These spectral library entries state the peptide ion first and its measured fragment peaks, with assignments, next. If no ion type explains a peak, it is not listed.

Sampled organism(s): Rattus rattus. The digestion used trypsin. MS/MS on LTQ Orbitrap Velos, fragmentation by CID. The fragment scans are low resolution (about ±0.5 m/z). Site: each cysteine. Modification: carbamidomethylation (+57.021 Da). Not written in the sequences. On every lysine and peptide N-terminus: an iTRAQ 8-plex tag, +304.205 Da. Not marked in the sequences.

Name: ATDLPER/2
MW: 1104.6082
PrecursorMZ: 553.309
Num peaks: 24
175.09 6 y1
304.34 2 y2
348.33 2 a1
376.32 15 b1
377.36 3 b1 isotope
384.32 6 y3-NH3
401.31 6 y3
459.38 2 b2-H2O
477.33 3 b2
496.36 3 y4-H2O
514.30 100 y4
515.31 22 y4 isotope
574.32 4 b3-H2O
592.34 71 b3
593.33 10 b3 isotope
629.40 3 y5
687.52 3 b4-H2O
705.42 10 b4
706.50 2 b4 isotope
730.45 9 y6
731.43 3 y6 isotope
802.50 12 b5
931.59 5 b6
932.55 2 b6 isotope
Confidence: 0.99

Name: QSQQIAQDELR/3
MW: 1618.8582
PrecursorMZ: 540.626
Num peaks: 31
175.13 8 y1
288.28 11 y2
330.92 5 y5++
366.42 12 y6++
388.81 46 b4++
405.33 4 a1
417.32 13 y3
422.78 8 y7++
433.35 37 b1
434.37 6 b1 isotope
445.46 92 b5++
480.88 33 b6++
486.91 16 y8++
502.41 6 b2-H2O
594.44 9 y10++
648.43 35 b3
649.53 11 b3 isotope
660.40 49 y5
661.39 12 y5 isotope
667.05 10 b9++
723.47 11 b10++
731.46 100 y6
732.42 29 y6 isotope
776.50 45 b4
777.48 10 b4 isotope
844.55 22 y7
845.57 8 y7 isotope
889.59 11 b5
890.69 4 b5 isotope
972.58 9 y8
973.63 6 y8 isotope
Confidence: 0.99

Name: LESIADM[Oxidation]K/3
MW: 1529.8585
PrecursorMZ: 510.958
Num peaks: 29
299.70 13 y2++
357.29 30 y3++
365.31 28 b4-H2O++
374.40 21 b4++
383.83 13 y4-H2O++
392.82 45 y4++
409.81 23 b5++
418.37 14 b1
434.30 6 y1-NH3
449.35 8 y5++
451.39 100 y1
452.37 14 y1 isotope
467.32 5 b6++
547.36 19 b2
548.49 8 b2 isotope
598.40 30 y2
616.41 30 b3-H2O
634.42 36 b3
635.38 4 b3 isotope
695.44 8 y3-H2O
713.44 53 y3
714.45 6 y3 isotope
729.50 11 b4-H2O
747.54 49 b4
748.53 8 b4 isotope
766.45 10 y4-H2O
784.48 28 y4
818.59 29 b5
933.57 13 b6
Confidence: 0.99

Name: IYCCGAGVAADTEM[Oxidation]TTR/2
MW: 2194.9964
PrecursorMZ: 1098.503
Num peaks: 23
418.29 54 b1
553.42 7 a2
581.36 30 b2
754.42 31 y6
755.40 12 y6 isotope
958.46 15 b5
1029.52 36 b6
1030.59 11 b6 isotope
1185.59 53 b8
1186.59 22 b8 isotope
1256.60 20 b9
1257.56 14 b9 isotope
1295.64 15 y13
1327.62 17 b10
1328.62 9 b10 isotope
1442.65 100 b11
1443.62 39 b11 isotope
1615.60 23 y15
1616.53 12 y15 isotope
1672.79 16 b13
1673.70 10 b13 isotope
1778.67 66 y16
1779.62 44 y16 isotope
Confidence: 0.99

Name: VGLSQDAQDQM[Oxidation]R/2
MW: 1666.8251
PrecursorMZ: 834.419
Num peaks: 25
376.46 10 a1
404.34 60 b1
432.36 7 y3-H2O
433.46 8 a2
450.31 38 y3
461.35 15 b2
557.44 8 b3-NH3
574.50 13 b3
675.31 7 y5-H2O
693.60 7 y5
746.45 8 y6-H2O
764.43 100 y6
765.40 9 y6 isotope
789.52 10 b5
904.63 70 b6
905.63 39 b6 isotope
975.76 8 b7
1094.74 18 y9
1103.69 13 b8
1200.82 26 b9-H2O
1201.77 15 b9-H2O isotope
1218.75 56 b9
1219.69 28 b9 isotope
1264.70 23 y11
1346.87 18 b10
Confidence: 0.99

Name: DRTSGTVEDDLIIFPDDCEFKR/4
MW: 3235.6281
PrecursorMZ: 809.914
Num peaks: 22
304.26 7 y2++
420.27 15 b1
575.99 10 b8++
685.89 43 y8++
691.07 100 b10++
738.65 8 b11-H2O++
747.64 69 b11++
754.62 7 y3
759.61 40 y9++
860.95 19 b13++
872.87 33 y11++
929.33 7 y12++
940.04 12 y21+++
986.88 13 y13++
1021.82 11 b21+++ or b7
1043.58 12 y5
1044.62 9 y5 isotope
1097.68 7 b17++
1158.67 7 y6
1370.82 33 y8
1371.71 12 y8 isotope
1380.66 7 b10
Confidence: 0.99